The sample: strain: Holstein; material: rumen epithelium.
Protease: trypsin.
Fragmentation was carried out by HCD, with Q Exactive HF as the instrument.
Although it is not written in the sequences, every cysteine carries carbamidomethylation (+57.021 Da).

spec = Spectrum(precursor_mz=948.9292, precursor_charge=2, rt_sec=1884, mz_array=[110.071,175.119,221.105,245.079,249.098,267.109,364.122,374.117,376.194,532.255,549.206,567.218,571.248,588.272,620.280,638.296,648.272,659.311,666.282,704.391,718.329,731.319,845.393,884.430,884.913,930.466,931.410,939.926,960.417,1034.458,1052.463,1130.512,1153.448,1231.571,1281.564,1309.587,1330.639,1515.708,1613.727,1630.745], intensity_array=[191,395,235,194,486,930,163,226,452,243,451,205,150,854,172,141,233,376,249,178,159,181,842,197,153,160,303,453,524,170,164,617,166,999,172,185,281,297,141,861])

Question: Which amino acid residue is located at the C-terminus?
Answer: Residue: arginine (R).

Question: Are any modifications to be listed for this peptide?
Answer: Yes, this peptide carries deamidation on N3.

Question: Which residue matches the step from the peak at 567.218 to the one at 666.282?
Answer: The residue mass of valine (V) is 99.068, which matches the gap of 99.064.

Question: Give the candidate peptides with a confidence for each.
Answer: EHN[Deamidated]GQVTGIDWAPDSNR, 0.99

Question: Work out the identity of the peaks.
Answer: y11 = 1231.571 | b2 = 267.109 | y15 = 1630.745 | y5 = 588.272 | y7 = 845.393 | y10 = 1130.512 | y8 = 960.417 | b2-H2O = 249.098 | p-H2O^2 = 939.926 | y3 = 376.194 | b5-H2O = 549.206 | y1 = 175.119 | y6 = 659.311 | y14 = 1515.708 | y12 = 1330.639 | b6 = 666.282 | b6-H2O = 648.272 | b5 = 567.218 | imm(H) = 110.071 | b12 = 1309.587 | b10-H2O = 1034.458 | b10 = 1052.463 | b3-H2O = 364.122 | y5-NH3 = 571.248 | y15-NH3 = 1613.727

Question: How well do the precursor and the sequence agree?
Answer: The theoretical m/z is 948.9272, which gives an error of +2.1 ppm.